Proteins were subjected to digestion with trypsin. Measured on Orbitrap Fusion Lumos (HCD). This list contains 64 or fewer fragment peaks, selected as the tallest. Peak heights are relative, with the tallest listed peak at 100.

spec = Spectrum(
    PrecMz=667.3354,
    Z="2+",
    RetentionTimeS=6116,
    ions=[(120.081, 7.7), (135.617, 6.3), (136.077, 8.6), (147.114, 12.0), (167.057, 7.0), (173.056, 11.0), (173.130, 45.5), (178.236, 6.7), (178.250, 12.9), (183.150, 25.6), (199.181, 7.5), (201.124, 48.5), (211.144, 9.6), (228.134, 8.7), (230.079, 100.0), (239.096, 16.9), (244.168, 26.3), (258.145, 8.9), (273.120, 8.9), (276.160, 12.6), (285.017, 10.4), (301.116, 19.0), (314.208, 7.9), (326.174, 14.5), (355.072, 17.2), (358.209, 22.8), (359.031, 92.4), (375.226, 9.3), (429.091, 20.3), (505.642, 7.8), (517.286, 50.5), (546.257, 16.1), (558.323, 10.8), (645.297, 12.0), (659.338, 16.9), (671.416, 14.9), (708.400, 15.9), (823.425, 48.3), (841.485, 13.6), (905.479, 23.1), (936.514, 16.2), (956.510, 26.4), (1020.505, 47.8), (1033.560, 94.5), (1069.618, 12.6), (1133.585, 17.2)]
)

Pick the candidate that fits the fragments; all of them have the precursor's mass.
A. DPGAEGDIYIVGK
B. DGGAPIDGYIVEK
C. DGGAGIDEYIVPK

Candidate B.

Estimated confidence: very high
Fragment matches: 136.077 (imm(Y)), 147.114 (y1), 173.056 (b2), 230.079 (b3), 258.145 (y2-H2O), 273.120 (a4), 276.160 (y2), 301.116 (b4), 326.174 (PID internal), 375.226 (y3), 517.286 (y9++), 546.257 (PIDGY internal), 708.400 (y6), 823.425 (y7), 936.514 (y8), 1033.560 (y9)
Looks chimeric with: SLIDSM[+15.9949]LTVNPK (2+), giving 201.124 (b2), 244.168 (y2), 314.208 (b3), 358.209 (y3), 671.416 (y6), 905.479 (y8), 1020.505 (y9)